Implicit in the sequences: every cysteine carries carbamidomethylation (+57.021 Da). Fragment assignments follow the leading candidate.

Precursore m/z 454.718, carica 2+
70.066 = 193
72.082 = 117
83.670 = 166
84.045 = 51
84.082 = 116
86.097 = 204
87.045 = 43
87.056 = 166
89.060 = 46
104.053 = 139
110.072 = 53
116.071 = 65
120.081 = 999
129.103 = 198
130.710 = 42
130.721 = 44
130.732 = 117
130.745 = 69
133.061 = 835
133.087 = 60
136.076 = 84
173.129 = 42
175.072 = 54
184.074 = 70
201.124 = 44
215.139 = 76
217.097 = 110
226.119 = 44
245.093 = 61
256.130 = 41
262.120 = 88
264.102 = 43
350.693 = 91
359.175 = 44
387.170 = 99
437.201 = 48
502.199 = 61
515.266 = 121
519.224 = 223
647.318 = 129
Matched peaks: {"Imm-P": 70.066, "Imm-K-NH3": 84.082, "Imm-N": 87.056, "Imm-M": 104.053, "Imm-F": 120.081, "y1": 133.061, "b2-NH3": 245.093, "internal-PTG": 256.130, "b2": 262.120, "y2": 264.102, "internal-PTGM": 387.170, "y5-NH3": 502.199, "y5": 519.224, "y6": 647.318}
ID: FNKPTGMN, probability 95%
Mods: none
Molecular formula: C39H61N11O12S
Matched intensity: 60%
Cleavages seen: 4 of 7
Protein: Zinc finger MYM-type protein 4 (ZMYM4, Q5VZL5)
Residues: 615-622
Precursor neutral mass: 907.421 Da

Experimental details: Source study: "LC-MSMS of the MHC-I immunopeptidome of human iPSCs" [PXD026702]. The sample analysed here came from Homo sapiens. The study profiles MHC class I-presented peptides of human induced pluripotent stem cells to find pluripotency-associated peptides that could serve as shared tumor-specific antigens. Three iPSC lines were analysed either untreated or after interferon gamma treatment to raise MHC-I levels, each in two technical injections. Prep note: protease digestion skipped. Tandem mass spectra were obtained on Q Exactive HF.